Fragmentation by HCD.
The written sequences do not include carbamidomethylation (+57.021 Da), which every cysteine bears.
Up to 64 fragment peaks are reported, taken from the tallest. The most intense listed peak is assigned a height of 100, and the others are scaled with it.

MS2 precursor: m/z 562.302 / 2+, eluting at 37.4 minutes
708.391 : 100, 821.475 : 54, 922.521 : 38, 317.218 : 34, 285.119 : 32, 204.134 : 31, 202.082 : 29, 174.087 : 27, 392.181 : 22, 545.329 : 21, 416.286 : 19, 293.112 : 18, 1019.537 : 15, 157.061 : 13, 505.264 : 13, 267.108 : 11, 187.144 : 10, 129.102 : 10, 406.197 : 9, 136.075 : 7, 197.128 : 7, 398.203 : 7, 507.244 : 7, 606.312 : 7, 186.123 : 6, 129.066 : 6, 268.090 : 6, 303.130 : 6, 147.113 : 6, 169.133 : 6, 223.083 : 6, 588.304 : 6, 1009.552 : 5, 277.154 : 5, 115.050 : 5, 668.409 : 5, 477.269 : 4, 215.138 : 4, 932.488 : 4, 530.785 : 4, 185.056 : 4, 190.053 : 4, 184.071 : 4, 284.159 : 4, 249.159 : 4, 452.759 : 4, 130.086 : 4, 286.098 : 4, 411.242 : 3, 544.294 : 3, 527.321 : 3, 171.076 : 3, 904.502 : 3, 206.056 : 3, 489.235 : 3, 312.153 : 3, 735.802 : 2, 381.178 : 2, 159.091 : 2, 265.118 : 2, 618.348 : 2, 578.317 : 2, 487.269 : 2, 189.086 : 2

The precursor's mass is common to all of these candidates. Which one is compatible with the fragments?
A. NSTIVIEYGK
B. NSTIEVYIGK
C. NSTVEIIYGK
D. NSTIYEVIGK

D
Count of matched b and y ions: 9 for A, 10 for B, 8 for C and 12 for D.

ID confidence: very high, 99%
Ions assigned: 708.391 (y6), 821.475 (y7), 922.521 (y8), 317.218 (y3), 285.119 (b3-H2O), 204.134 (y2), 202.082 (b2), 174.087 (a2), 392.181 (YEV internal), 545.329 (y5), 416.286 (y4), 293.112 (YE internal), 505.264 (IYEV internal), 187.144 (TI-CO internal), 129.102 (y1-H2O), 406.197 (IYE internal), 136.075 (immonium Y), 197.128 (TI-H2O internal), 398.203 (b4-H2O), 507.244 (TIYE internal), 186.123 (y2-H2O), 303.130 (b3), 147.113 (y1), 1009.552 (y9), 277.154 (IY internal), 215.138 (TI internal), 185.056 (b2-NH3), 184.071 (b2-H2O), 249.159 (IY-CO internal), 452.759 (y8-H2O(2+)), 130.086 (y1-NH3), 411.242 (y7(2+)), 527.321 (y5-H2O), 171.076 (ST-H2O internal), 265.118 (YE-CO internal), 189.086 (ST internal)